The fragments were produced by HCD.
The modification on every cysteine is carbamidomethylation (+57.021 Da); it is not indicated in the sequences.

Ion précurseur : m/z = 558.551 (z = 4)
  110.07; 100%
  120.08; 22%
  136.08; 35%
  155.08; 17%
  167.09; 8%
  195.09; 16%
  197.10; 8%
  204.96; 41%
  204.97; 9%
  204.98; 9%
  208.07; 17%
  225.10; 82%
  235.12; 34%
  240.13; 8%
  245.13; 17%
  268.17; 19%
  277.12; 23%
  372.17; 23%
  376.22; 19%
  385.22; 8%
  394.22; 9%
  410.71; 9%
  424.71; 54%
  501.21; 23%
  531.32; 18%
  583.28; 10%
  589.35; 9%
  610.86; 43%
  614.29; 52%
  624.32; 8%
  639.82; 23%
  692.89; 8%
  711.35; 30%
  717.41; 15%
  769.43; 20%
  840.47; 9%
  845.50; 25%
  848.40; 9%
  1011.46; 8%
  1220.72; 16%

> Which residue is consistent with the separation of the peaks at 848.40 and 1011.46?
The spacing comes out at 163.06. That corresponds to tyrosine (Y), residue mass 163.06.

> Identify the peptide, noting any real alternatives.
* SHFELPHYPGLLAHQKPFI - 0.99

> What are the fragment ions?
[(110.07, "H immonium"), (225.10, "b2"), (424.71, "b7++"), (614.29, "b5"), (610.86, "y11++"), (136.08, "Y immonium"), (235.12, "int. PH"), (711.35, "b6"), (639.82, "b11++"), (277.12, "int. FE"), (372.17, "b3"), (501.21, "b4"), (120.08, "F immonium"), (769.43, "y6"), (268.17, "int. PGL"), (376.22, "y3"), (245.13, "int. PF"), (155.08, "int. PG"), (1220.72, "y11"), (583.28, "b10++"), (848.40, "b7"), (840.47, "y7"), (589.35, "int. PGLLAH"), (394.22, "int. HQK"), (385.22, "y6++"), (1011.46, "b8"), (197.10, "a2")]

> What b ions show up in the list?
b2, b3, b4, b5, b6, b7, b8, b10 and b11.

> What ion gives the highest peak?
You are looking at H immonium at m/z 110.07, which corresponds to the immonium ion of histidine.

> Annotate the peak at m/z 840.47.
The m/z 840.47 peak is y7, meaning the last 7 residues (AHQKPFI), charge 1+.

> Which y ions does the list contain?
y3, y6, y7 and y11.